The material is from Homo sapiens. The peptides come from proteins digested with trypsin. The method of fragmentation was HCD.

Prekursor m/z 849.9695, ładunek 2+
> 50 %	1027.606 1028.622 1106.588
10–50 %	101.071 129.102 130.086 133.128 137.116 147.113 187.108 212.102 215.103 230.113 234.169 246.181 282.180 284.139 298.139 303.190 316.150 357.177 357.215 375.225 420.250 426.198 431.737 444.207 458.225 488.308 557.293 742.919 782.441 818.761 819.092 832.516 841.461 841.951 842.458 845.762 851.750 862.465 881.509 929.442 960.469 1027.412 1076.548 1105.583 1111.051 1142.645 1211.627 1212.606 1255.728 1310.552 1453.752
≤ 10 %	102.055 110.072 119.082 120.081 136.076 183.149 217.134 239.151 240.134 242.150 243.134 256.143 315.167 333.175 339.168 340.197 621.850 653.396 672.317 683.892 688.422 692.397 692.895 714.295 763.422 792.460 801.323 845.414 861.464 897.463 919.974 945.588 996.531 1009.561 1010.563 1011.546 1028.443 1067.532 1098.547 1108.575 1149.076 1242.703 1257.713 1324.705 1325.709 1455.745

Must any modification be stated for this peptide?
No.

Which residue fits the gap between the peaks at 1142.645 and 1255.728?
A gap of 113.083 fits leucine or isoleucine (L/I), residue mass 113.084.

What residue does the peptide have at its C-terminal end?
Lysine, i.e. K.

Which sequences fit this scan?
DVTQLDPNKSLLEVK (confident, 99%)

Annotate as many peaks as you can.
  101.07 imm(Q)
  102.06 imm(E)
  129.10 y1-H2O
  130.09 y1-NH3
  147.11 y1
  187.11 a2
  215.10 b2
  246.18 y2
  298.14 b3-H2O
  316.15 b3
  340.20 internal-PNK
  357.18 internal-QLD
  357.22 y3-H2O
  375.23 y3
  426.20 b4-H2O
  444.21 b4
  458.23 internal-TQLD
  488.31 y4
  557.29 b5
  653.40 internal-PNKSLL
  672.32 b6
  683.89 y12-NH3++
  688.42 y6
  692.40 y12++
  692.90 y12++ M+1
  742.92 y13++
  792.46 y14++
  841.46 precursor-NH3++
  1027.61 y9
  1098.55 b10
  1142.65 y10
  1211.63 b11
  1255.73 y11
  1324.71 b12
  1325.71 b12 M+1
  1453.75 b13

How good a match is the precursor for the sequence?
Expected m/z 849.9673; deviation +2.6 ppm.

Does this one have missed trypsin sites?
Yes: after K9 (1 in all).

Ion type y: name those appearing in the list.
y1, y2, y3, y4, y6, y9, y10, y11, y12, y13 and y14.